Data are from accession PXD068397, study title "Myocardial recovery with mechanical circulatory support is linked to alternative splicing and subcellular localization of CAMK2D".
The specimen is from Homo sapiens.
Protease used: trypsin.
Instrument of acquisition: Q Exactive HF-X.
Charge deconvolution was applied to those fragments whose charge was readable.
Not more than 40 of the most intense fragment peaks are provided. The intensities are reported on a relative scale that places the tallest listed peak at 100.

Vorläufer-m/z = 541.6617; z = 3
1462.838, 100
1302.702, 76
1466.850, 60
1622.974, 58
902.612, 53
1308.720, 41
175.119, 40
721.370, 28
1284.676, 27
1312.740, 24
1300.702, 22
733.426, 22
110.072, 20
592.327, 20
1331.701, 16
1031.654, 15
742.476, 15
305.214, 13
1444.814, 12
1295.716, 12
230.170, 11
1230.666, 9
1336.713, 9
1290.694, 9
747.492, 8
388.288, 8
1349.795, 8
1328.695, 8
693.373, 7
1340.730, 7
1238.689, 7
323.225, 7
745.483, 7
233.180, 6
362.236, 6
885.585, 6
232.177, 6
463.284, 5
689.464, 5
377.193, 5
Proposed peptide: [+304.2071]-GTEEPVK[+304.2071]VR
Conf.: 0.99
Other contenders: -
Monoisotopic mass: 1621.9649 Da
Explained intensity: 32%
Order not shown by the fragments: P5-K7
Peak identities:
ion	m/z
y1	175.119
cleaved tag	305.214
b1	362.236
b2	463.284
b3	592.327
y3-NH3	689.464
a4	693.373
b4	721.370
y5-NH3	885.585
y5	902.612
y6	1031.654
b7	1349.795
prec	1622.974